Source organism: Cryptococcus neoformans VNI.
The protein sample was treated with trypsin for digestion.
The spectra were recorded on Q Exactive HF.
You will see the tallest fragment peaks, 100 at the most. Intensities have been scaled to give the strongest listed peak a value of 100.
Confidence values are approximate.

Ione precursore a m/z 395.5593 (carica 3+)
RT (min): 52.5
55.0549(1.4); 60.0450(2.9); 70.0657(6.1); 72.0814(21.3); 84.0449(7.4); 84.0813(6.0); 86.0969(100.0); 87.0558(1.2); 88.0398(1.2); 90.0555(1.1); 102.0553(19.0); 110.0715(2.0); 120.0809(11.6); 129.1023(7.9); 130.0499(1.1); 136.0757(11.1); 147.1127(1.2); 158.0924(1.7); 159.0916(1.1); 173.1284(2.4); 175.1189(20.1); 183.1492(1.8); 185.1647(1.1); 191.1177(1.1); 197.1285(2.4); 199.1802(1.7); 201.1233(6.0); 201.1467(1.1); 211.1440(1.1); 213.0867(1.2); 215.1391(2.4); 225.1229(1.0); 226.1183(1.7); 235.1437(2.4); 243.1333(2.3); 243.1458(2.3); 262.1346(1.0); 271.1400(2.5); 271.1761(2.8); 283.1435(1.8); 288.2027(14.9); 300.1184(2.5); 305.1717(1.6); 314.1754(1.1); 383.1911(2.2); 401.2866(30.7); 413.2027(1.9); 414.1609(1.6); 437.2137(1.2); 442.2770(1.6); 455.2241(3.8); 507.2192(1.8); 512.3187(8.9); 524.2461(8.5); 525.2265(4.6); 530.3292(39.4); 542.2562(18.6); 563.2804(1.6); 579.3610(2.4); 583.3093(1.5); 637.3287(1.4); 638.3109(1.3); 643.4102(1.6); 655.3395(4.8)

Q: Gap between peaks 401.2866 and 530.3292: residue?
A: The gap equals 129.0426 and corresponds to glutamate (E), which has a residue mass of 129.0426.

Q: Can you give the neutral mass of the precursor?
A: 1183.656 Da, calculated as (m/z − 1.00728) × 3.

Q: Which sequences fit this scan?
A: KNPDSLELLR
Match probability: 0.99

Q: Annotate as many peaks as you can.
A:
ion	m/z
y1	175.12
y2	288.20
y3	401.29
y3++	201.15
y4	530.33
y5	643.41
b2	243.15
b4	455.22
b5	542.26
b6	655.34
y1-NH3	158.09
y2-NH3	271.18
y4-H2O	512.32
b2-NH3	226.12
b4-H2O	437.21
b5-H2O	524.25
b5-NH3	525.23
b6-H2O	637.33
b6-NH3	638.31
SL-CO internal	173.13
SL internal	201.12
PD internal	213.09
LE-CO internal	215.14
LE-H2O internal	225.12
LE internal	243.13
PDS internal	300.12
PDSL internal	413.20
NPDS internal	414.16
immonium S	60.05
immonium P	70.07
immonium E-H2O	84.04
immonium K-NH3	84.08
immonium L/I	86.10
immonium N	87.06
immonium D	88.04
immonium E	102.06

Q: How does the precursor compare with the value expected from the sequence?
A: Calculation gives m/z 395.5593, hence an error of 0.0 ppm.

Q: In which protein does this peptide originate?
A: Argininosuccinate lyase (CNAG_02825, J9VHI3), residues 293 to 302.

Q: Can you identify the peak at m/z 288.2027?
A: The m/z 288.2027 peak is y2, meaning the last 2 residues (LR), charge 1+.